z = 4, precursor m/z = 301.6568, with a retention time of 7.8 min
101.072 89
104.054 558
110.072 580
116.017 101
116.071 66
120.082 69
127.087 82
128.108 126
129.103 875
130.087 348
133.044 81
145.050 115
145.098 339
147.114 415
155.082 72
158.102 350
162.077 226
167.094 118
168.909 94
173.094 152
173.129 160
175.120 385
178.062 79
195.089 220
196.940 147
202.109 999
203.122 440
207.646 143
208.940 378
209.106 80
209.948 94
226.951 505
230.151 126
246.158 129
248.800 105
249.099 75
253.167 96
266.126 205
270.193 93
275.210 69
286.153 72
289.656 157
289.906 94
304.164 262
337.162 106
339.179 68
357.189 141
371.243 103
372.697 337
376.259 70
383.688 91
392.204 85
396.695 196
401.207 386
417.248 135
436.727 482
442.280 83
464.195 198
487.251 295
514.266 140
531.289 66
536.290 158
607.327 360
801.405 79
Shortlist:
- MVTAGHAC(+57.02)TKK, probability 0.99
Mods: carbamidomethylation on C8; Chemical formula: C49H86N16O15S2; Precursor error: +6.7 ppm; Intensity explained: 46%; Bond coverage: 9 of 10; Source protein: Fructose-bisphosphate aldolase B (ALDOB, P05062); Organism: Homo sapiens; Measured neutral mass: 1202.598 Da; Stretches of unproven order: M1-V2
Fragment ions:
129.103  y1-H2O+
110.072  imm(H)
104.054  imm(M)
436.727  y8++
203.122  a2+
147.114  y1+
401.207  y7++
607.327  y5+
130.087  y1-NH3+
372.697  y6++
487.251  y9++
304.164  y5++
266.126  AGH internal
536.290  y4+
337.162  AGHA internal
248.800  y6+++
392.204  y7-H2O++
133.044  imm(C(cam))
801.405  y7+
376.259  y3+
275.210  y2+

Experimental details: Origin (species): Homo sapiens. Recorded for this sample: method: Q Exactive, LC-MS/MS. For these spectra the fragmentation method was HCD.